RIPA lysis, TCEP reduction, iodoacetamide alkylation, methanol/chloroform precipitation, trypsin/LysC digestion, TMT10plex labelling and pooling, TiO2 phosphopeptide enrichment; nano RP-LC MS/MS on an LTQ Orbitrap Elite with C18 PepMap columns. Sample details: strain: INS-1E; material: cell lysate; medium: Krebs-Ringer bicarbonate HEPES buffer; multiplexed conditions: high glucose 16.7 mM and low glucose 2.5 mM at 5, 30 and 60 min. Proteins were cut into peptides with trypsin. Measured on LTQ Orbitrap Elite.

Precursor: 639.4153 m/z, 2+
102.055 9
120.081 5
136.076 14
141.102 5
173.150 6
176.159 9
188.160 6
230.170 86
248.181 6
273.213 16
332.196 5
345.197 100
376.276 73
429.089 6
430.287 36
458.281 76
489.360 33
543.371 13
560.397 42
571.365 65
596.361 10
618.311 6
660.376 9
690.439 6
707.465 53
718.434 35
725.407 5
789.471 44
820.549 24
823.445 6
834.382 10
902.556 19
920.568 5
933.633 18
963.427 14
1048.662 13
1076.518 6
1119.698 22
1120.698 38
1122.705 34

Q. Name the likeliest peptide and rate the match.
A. [TMT6plex]-DIIFAIK[TMT6plex] (almost certain, 98%)

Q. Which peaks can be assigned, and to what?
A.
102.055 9 n/a
120.081 5 Imm-F
136.076 14 n/a
141.102 5 n/a
173.150 6 n/a
176.159 9 n/a
188.160 6 n/a
230.170 86 cleaved tag
248.181 6 n/a
273.213 16 n/a
332.196 5 int IFA
345.197 100 b(1)
376.276 73 y(1)
429.089 6 n/a
430.287 36 a(2)
458.281 76 b(2)
489.360 33 y(2)
543.371 13 a(3)
560.397 42 y(3)
571.365 65 b(3)
596.361 10 n/a
618.311 6 n/a
660.376 9 n/a
690.439 6 y(4)-NH3
707.465 53 y(4)
718.434 35 b(4)
725.407 5 n/a
789.471 44 b(5)
820.549 24 y(5)
823.445 6 n/a
834.382 10 n/a
902.556 19 b(6)
920.568 5 n/a
933.633 18 y(6)
963.427 14 n/a
1048.662 13 n/a
1076.518 6 n/a
1119.698 22 n/a
1120.698 38 n/a
1122.705 34 n/a

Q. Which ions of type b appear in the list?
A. b1, b2, b3, b4, b5 and b6.

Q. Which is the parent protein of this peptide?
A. Pyruvate dehydrogenase E1 component subunit beta, mitochondrial (Pdhb, P49432), residues 348 to 354 (shared; other genes: 2).